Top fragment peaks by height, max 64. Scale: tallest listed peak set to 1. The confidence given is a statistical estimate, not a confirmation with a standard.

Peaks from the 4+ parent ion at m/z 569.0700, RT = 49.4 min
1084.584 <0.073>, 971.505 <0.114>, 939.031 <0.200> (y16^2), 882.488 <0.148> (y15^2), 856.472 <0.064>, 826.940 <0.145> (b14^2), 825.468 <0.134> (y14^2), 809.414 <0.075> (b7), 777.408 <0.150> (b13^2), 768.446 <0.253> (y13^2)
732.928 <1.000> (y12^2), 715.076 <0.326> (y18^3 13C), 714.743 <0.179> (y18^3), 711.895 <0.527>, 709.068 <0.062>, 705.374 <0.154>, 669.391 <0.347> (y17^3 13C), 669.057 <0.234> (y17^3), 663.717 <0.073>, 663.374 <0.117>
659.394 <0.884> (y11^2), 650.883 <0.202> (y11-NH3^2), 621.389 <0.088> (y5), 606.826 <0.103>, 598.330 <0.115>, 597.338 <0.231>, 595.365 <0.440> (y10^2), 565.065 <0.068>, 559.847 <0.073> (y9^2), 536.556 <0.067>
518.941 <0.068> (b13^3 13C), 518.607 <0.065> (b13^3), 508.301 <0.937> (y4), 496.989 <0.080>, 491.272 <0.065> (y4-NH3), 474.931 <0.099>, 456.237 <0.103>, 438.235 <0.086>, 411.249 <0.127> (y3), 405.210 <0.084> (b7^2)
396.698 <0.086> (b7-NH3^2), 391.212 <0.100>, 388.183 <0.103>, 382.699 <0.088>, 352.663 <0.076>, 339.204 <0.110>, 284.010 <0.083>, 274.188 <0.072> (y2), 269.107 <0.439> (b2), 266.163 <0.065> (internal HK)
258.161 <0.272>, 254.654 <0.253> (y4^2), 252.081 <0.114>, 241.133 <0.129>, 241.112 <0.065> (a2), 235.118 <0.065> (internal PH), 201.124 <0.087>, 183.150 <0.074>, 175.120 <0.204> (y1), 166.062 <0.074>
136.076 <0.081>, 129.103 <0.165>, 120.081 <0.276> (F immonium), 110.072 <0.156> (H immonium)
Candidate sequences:
* MHKLNNAFQALREVIPHVR: 99%
PTMs: none
Molecular formula: C101H165N33O25S
Precursor error: +5.9 ppm
Explained intensity: 68%
Cleavages seen: 16 of 18
Protein: Class A basic helix-loop-helix protein 15 (BHLHA15, Q7RTS1)
Residues: 88-106
Protein's organism: Homo sapiens
Neutral mass: 2272.251 Da
Order not fixed by the main ion series: L11-E13

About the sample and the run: organism=Homo sapiens. Cleaved with trypsin. The fragments were produced by HCD.